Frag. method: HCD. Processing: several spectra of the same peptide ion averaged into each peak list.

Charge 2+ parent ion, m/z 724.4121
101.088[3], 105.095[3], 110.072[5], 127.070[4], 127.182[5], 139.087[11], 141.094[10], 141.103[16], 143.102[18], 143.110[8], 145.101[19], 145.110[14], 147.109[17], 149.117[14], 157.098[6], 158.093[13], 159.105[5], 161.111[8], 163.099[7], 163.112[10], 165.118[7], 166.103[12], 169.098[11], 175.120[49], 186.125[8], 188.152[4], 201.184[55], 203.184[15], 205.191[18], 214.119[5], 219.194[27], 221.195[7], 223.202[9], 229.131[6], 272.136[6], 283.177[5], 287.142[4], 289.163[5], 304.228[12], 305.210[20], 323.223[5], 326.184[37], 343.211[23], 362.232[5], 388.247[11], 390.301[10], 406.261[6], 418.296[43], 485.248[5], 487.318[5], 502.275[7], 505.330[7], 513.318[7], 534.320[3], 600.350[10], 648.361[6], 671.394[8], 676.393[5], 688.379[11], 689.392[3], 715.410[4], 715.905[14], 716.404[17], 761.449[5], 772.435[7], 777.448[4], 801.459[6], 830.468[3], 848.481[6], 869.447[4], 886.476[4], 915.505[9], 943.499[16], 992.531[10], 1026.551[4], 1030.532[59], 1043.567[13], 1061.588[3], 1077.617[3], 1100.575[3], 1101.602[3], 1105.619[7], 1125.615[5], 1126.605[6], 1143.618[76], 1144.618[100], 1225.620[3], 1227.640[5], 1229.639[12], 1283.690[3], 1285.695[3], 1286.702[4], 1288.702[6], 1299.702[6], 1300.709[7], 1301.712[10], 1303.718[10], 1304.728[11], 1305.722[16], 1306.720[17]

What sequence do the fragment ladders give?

For precursor m/z 724.4121 and charge 2+: neutral mass 1446.810 Da.

y series, read from the C-terminus, starting from water plus a proton (19.018):
y1 175.120: +156.102 = R
y3 343.211: +168.091 = maybe A + P; order not shown
y5 513.318: +170.107 = maybe A + V, or G + L/I; order not shown
y6 600.350: +87.032 = S
y8 772.435: +172.085 = maybe A + T; order not shown
y9 886.476: +114.041 = N
y10 943.499: +57.023 = G
y11 1030.532: +87.033 = S
Step from the last y ion to MH+: 417.28 = L/I with the terminal +304.21

The b ladder begins at 1.007 (a proton) and is read from the N-terminus:
b1 418.296: +417.289 = L/I with the terminal +304.21
b2 505.330: +87.034 = S
b4 676.393: +171.063 = maybe G + N; order not shown
b5 777.448: +101.055 = T
b6 848.481: +71.033 = A
b8 992.531: +144.050 = maybe G + S; order not shown
b9 1105.619: +113.088 = L/I
Delta mass, final b ion to full peptide (MH+ minus water): 324.19 = an unresolved gap

Between the cleavages of b 992.531 and y 513.318, by the precursor mass: 57.02 = G

That gives [+304.2054]-LSGNTASGL<168.091>R; these steps do not settle the rest. Each L may be isoleucine.

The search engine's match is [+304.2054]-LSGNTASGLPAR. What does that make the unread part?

168.091 = PA (calculated 168.090)
Total: 1446.810 Da calculated, 1446.810 Da from the precursor.

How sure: confident, 99%
Peak labels:
  158.093 y1-NH3
  175.120 y1
  229.131 y2-NH3
  305.210 intact tag
  326.184 y3-NH3
  343.211 y3
  390.301 a1
  418.296 b1
  487.318 b2-H2O
  505.330 b2
  513.318 y5
  600.350 y6
  676.393 b4
  715.410 precursor-H2O²⁺
  715.905 precursor-NH3²⁺
  716.404 precursor-NH3²⁺+i
  772.435 y8
  777.448 b5
  830.468 b6-H2O
  848.481 b6
  869.447 y9-NH3
  886.476 y9
  943.499 y10
  992.531 b8
  1030.532 y11
  1077.617 a9
  1105.619 b9